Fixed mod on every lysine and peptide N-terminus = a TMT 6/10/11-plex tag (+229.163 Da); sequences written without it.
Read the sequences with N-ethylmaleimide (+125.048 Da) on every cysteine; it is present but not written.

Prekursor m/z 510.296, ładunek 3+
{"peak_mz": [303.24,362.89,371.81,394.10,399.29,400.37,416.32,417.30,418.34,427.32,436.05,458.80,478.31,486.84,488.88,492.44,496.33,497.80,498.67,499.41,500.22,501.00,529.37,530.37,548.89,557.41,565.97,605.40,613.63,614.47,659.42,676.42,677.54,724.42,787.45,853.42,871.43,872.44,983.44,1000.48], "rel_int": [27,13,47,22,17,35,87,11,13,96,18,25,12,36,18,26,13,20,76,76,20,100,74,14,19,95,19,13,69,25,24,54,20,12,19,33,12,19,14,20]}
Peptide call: IIGTQEQLNQR (99%)
Formula: C62[13C]4H114N19[15N]O21 | Monoisotopic mass: 1527.8572 Da | Cleavages seen: 3 of 10 | Protein: Spectrin beta chain (Sptbn2, Q68FG2) | Residues: 929-939 | Taxon: Mus musculus | Observed mass: 1527.866 Da | Order not shown by the fragments: I1-Q5, Q7-N9, Q10-R11
Peak labels: 303.24 (y2); 362.89 (b5-H2O^2+); 371.81 (b5^2+); 394.10 (y6^2+); 399.29 (y3-H2O); 427.32 (b6-H2O^2+); 613.63 (b9^2+); 724.42 (b5-H2O); 787.45 (y6); 871.43 (b6)

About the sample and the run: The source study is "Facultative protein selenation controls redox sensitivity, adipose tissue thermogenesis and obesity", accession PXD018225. organism=Mus musculus. Cleavage enzyme: trypsin. Setup: LTQ Orbitrap Velos, CID. Fragments were measured at unit resolution, so match them within 0.5 m/z.